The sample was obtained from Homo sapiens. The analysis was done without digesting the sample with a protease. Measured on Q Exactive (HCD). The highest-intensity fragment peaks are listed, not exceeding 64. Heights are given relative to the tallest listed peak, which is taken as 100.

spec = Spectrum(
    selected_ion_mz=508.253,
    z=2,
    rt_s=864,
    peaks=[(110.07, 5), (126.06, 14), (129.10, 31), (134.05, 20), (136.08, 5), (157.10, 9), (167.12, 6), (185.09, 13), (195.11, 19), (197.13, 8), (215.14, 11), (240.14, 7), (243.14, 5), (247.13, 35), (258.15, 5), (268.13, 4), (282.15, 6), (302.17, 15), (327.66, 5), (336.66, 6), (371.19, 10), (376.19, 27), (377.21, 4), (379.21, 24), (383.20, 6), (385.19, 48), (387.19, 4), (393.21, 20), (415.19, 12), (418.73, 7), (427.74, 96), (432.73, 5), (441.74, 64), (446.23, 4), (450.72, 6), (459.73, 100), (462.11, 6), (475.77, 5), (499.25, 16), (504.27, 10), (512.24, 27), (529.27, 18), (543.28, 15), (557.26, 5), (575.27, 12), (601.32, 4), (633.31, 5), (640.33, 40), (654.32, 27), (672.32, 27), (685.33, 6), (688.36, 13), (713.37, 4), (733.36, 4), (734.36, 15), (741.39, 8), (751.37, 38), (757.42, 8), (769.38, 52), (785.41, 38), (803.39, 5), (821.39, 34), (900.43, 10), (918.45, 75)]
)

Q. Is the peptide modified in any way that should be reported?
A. Nope.

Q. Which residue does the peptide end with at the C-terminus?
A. Aspartate [D].

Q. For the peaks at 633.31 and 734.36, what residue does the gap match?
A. gap=101.05; residue=threonine (T); residue mass=101.05

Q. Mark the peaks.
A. 134.05 -> y1, 247.13 -> y2, 504.27 -> y4, 633.31 -> y5, 734.36 -> y6, 821.39 -> y7, 918.45 -> y8, 459.73 -> y8(2+), 195.11 -> b2, 282.15 -> b3, 383.20 -> b4, 512.24 -> b5, 640.33 -> b6, 769.38 -> b7, 385.19 -> b7(2+), 441.74 -> b8(2+), 803.39 -> y7-18, 900.43 -> y8-18, 450.72 -> y8-18(2+), 751.37 -> b7-18, 376.19 -> b7-18(2+), 432.73 -> b8-18(2+), 167.12 -> a2, 741.39 -> a7, 499.25 -> precursor-18(2+), 157.10 -> internal PS-28, 185.09 -> internal PS, 215.14 -> internal EI-28, 240.14 -> internal EK-18, 243.14 -> internal EI, 258.15 -> internal EK, 387.19 -> internal EKE, 415.19 -> internal PSTE, 446.23 -> internal STEK, 543.28 -> internal PSTEK, 672.32 -> internal PSTEKE

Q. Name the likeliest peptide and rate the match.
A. PPSTEKEID
Confidence: confident, 99%

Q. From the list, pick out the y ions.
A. y1, y2, y4, y5, y6, y7 and y8.

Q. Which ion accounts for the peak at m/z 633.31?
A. m/z: 633.31 | Ion: y5 | Description: the last 5 residues (EKEID), charge 1+

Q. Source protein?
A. Serine/Arginine-related protein 53 (RSRC1, Q96IZ7), residues 276 to 284.